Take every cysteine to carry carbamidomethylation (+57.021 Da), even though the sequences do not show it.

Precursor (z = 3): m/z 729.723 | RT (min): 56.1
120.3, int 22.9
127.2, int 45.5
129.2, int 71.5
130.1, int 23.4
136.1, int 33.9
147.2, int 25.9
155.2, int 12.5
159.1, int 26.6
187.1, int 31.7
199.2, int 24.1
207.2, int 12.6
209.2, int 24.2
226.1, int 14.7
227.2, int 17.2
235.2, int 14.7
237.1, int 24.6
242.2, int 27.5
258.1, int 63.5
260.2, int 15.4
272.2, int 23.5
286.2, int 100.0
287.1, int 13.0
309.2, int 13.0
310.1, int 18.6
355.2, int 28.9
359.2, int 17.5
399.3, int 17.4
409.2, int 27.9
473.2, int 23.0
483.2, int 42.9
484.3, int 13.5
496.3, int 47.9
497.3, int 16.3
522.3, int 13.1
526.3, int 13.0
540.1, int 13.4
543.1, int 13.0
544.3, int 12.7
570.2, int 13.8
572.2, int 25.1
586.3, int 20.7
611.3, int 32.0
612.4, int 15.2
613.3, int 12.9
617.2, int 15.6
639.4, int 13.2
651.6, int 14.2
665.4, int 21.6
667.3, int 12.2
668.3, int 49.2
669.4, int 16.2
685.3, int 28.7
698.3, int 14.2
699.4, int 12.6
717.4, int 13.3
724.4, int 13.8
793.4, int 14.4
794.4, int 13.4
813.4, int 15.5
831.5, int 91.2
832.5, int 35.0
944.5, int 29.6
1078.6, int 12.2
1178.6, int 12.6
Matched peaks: 147.2 [y1+] | 260.2 [y2+] | 359.2 [y3+] | 496.3 [y4+] | 611.3 [y5+] | 668.3 [y6+] | 831.5 [y7+] | 944.5 [y8+] | 1178.6 [y10+] | 286.2 [b2+] | 399.3 [b3+] | 129.2 [y1-H2O+] | 242.2 [y2-H2O+] | 813.4 [y7-H2O+] | 1078.6 [b10-H2O+] | 258.1 [a2+] | 136.1 [immonium Y] | 159.1 [immonium W] | 497.3 [y4+ isotope] | 612.4 [y5+ isotope] | 669.4 [y6+ isotope] | 832.5 [y7+ isotope]
Possible identities:
1. VWIKPGAEQSFLYGN[Deamidated]HVLK, 0.95
PTMs: deamidation on N15
Molecular formula: C104H155N25O27
Calculated monoisotopic mass: 2186.1524 Da
Bond coverage: 11 of 18
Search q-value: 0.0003
Protein: 60S ribosome subunit biogenesis protein NIP7 homolog (NIP7, Q9Y221)
Location: 97-115
Species: Homo sapiens
Neutral mass: 2186.147 Da

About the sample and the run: The sample was prepared from Homo sapiens. Experimental condition: run type: fraction series; strain: HCCLM3; material: cultured cells; health: hepatocellular carcinoma; medium: DMEM with 10% fetal bovine serum; extract: whole-cell lysate tryptic peptides, high-pH reversed-phase fractionated; fraction: 1. For digestion, trypsin was used. Spectra were recorded on Q Exactive HF using HCD fragmentation. Expect fragment mass errors of up to 0.5 m/z.